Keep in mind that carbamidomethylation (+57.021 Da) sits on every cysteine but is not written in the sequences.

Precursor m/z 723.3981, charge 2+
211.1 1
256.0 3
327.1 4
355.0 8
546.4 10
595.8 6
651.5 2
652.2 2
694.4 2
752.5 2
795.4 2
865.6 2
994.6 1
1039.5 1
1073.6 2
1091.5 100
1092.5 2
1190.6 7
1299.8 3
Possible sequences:
  AAIVPELTDEFIK [confident, 99%]
Elemental formula: C67H108N14O21
Monoisotopic mass: 1444.7813 Da
Precursor error: +0.2 ppm
Intensity explained: 97%
Bonds covered: 7 of 12
Protein: ATP synthase subunit delta (atpH, P37811)
Location: 86-98
Precursor neutral mass: 1444.782 Da
Residues whose order the peaks leave open: P5-L7, D9-E10, F11-I12
Fragment assignments: {"b3": 256.0, "a4": 327.1, "b4": 355.0, "y9 2+": 546.4, "y10 2+": 595.8, "y5": 651.5, "y11 2+": 652.2, "b7": 694.4, "b8": 795.4, "b10": 1039.5, "y9-H2O": 1073.6, "y9": 1091.5, "y9 isotope": 1092.5, "y10": 1190.6, "b12": 1299.8}

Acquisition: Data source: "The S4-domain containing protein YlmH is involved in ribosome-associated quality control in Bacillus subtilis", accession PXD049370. Material from Bacillus subtilis subsp. subtilis str. 168 was analysed. Sample details: strain: 168; material: cells; medium: LB; extract: anti-FLAG affinity pull-down, in-gel tryptic digest. Protease used: trypsin. Which instrument? Q Exactive Plus. Fragment masses are of low resolution, good to about 0.5 m/z.